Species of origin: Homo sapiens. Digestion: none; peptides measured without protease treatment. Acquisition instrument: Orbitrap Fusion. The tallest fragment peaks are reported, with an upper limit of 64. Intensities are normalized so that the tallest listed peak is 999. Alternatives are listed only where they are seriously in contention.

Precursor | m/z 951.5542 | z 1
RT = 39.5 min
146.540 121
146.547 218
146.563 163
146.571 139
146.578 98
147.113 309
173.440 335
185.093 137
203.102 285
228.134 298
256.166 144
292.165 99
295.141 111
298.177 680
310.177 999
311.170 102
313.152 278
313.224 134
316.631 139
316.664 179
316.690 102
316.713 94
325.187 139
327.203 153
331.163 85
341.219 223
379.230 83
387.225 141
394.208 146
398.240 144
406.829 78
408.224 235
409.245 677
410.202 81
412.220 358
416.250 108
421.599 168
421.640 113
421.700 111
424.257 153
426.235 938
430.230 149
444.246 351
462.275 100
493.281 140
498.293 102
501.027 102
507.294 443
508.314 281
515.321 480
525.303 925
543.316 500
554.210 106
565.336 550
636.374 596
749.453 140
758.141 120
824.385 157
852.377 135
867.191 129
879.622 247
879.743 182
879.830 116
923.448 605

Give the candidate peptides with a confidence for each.
1) TTIAGVVYK, probability 99%

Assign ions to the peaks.
y2 310.177
b5-H2O 426.235
b6-H2O 525.303
y3 409.245
y6 636.374
y5 565.336
b6 543.316
a6 515.321
b5 444.246
y1 147.113
AGV internal 228.134
b2 203.102
y4 508.314
IAGV internal 341.219
AGVV internal 327.203
GVV internal 256.166
b4 387.225
y7 749.453
a5 416.250
y2-H2O 292.165

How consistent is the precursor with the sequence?
Taking 951.5510 as the calculated m/z, the error equals +3.4 ppm.